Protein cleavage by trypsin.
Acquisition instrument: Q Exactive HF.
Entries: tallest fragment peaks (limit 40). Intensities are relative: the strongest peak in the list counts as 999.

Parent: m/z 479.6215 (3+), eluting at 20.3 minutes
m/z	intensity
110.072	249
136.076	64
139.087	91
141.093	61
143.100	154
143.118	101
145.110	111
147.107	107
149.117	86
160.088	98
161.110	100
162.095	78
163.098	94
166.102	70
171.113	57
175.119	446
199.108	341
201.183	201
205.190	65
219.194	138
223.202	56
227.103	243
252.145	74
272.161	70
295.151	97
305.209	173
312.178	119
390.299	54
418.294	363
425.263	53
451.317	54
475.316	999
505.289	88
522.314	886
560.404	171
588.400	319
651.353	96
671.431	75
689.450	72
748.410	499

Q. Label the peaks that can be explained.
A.
175.119: y1
312.178: y2
425.263: y3
522.314: y4
651.353: y5
748.410: y6
418.294: b1
475.316: b2
588.400: b3
689.450: b4
295.151: y2-NH3
505.289: y4-NH3
671.431: b4-H2O
390.299: a1
560.404: a3
143.118: int GI-CO
171.113: int GI
199.108: int TP
227.103: int PE
272.161: int GIT
110.072: immonium H

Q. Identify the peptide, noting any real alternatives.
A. [iTRAQ8plex]-LGITPEPLHR
Certainty: 0.99

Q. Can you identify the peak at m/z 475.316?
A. The ion b2 accounts for m/z 475.316: the first 2 residues (LG), charge 1+.

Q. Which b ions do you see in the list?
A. b1, b2, b3 and b4.